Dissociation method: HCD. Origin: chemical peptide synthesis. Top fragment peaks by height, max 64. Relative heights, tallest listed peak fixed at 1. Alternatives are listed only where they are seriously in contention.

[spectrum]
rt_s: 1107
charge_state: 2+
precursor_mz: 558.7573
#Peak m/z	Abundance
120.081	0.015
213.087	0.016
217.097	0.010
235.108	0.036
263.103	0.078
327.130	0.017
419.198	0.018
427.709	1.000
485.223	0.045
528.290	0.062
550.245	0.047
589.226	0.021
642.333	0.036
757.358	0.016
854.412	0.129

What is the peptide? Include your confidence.
FDPDNPQQR (prob. 99%)

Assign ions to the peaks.
imm. F: 120.081
DP internal: 213.087
a2: 235.108
b2: 263.103
PDN internal: 327.130
y7-NH3++: 419.198
y7++: 427.709
y8++: 485.223
y4: 528.290
precursor-NH3++: 550.245
b5: 589.226
y5: 642.333
y6: 757.358
y7: 854.412